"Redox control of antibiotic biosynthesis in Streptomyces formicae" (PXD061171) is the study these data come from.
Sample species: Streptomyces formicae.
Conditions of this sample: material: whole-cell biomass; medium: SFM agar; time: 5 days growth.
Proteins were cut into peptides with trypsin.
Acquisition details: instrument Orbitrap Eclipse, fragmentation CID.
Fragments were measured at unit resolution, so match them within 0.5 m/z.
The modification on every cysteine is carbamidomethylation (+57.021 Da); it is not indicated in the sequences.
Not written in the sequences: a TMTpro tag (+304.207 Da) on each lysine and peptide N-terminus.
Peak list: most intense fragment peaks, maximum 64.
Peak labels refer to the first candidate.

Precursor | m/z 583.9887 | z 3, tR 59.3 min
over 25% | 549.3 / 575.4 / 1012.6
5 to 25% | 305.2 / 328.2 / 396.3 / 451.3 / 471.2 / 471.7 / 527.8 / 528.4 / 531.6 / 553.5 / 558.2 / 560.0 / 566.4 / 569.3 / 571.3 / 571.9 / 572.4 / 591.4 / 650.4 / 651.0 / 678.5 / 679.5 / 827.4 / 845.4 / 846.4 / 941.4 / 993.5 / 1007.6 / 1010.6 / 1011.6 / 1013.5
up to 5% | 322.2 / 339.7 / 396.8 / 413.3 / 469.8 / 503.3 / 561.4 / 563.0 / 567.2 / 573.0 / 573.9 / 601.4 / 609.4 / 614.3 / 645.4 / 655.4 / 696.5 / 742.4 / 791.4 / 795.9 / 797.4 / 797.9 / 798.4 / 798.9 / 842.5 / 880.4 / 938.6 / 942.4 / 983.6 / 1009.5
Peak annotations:
y3 2+: 305.2
y1: 451.3
b6 2+: 471.2
y3: 609.4
y4-H2O: 678.5
y4: 696.5
b5: 842.5
b6: 941.4
Top candidate: DGDSYVISGTK (prob. 90%)
Mods: only the fixed ones | Elemental formula: C64[13C]14H126N14[15N]4O26 | Intensity explained: 10% | Backbone bonds with an ion: 5 of 10 | Source protein: Butyryl-CoA dehydrogenase (KY5_1565c, A0A291Q510) | Residues: 144-154 | Taxon: Streptomyces formicae